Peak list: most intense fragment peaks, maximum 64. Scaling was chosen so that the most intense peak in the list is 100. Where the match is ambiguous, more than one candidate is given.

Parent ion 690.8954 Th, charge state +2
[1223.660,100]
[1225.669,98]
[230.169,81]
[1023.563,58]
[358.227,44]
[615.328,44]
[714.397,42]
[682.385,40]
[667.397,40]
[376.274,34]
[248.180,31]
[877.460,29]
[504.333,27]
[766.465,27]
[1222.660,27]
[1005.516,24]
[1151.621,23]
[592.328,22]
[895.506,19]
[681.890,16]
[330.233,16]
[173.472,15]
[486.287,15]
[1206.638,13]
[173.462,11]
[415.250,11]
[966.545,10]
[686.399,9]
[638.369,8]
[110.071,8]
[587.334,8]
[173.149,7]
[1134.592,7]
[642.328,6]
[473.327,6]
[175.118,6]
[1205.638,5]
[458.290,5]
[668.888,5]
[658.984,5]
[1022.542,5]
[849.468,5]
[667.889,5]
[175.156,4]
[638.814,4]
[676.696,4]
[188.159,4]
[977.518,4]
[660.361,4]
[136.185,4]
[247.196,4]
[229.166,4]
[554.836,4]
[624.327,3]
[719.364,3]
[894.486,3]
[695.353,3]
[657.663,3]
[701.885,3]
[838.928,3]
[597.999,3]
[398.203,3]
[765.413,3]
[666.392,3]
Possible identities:
#1 (tmt)-QGAEVYQK(tmt) 99%
Molecular formula: C56[13C]8H103N13[15N]2O18 | Precursor error: -3.8 ppm | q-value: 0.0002 | From protein: Enolase (CTHT_0067300, G0SGR6) | Residues: 185-192 | Order not fixed by the main ion series: none
Explained peaks: tag ion (230.169); a1 (330.233); b1 (358.227); y1 (376.274); b2 (415.250); a3 (458.290); b3 (486.287); y2 (504.333); a4 (587.334); b4 (615.328); y3 (667.397); p-H2O++ (681.890); p-NH3++ (682.385); a5 (686.399); b5 (714.397); y4 (766.465); a6 (849.468); b6 (877.460); y5 (895.506); y6 (966.545); a7 (977.518); b7 (1005.516); y7 (1023.563)

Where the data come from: The sample material stems from Thermochaetoides thermophila. Experimental condition: strain: CGMCC 3.17990; material: mycelium; medium: CCM medium; time: 3 days growth; temperature: 30, 50 and 55 °C mixed in one TMT set; fraction: 14. Digested with trypsin. Which instrument and fragmentation? Q Exactive Plus and HCD.